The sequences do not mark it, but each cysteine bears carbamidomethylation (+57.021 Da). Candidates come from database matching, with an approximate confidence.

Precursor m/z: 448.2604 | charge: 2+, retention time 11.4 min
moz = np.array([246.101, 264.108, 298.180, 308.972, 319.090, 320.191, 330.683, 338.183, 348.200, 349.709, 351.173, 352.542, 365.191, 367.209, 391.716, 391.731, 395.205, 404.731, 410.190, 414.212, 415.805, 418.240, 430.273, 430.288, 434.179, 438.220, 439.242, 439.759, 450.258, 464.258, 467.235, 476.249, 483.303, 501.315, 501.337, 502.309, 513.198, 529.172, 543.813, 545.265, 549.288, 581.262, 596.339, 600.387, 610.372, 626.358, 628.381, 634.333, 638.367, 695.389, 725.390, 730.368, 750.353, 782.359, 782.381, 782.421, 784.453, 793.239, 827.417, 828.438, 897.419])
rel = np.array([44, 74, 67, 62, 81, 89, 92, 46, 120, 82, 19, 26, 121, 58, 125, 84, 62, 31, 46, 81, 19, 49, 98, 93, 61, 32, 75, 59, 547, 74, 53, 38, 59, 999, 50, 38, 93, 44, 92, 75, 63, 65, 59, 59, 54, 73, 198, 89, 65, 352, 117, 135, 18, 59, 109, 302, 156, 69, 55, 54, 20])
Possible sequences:
- LSGHAAALR	confident, 99%
Elemental formula: C38H66N14O11; Theoretical neutral mass: 894.5035 Da; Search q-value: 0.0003; From protein: ABC transporter, ATP-binding protein cydC (cydC, A0A0H3C4M4)
Matched peaks: 348.200 is y7^2+, 351.173 is internal-HAAA, 367.209 is a4, 391.716 is y8^2+, 395.205 is b4, 430.273 is y4, 501.315 is y5, 638.367 is y6, 695.389 is y7, 782.421 is y8

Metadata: Sample from Caulobacter vibrioides NA1000. Digestion of the proteins employed trypsin. The mass spectrometer was timsTOF Pro.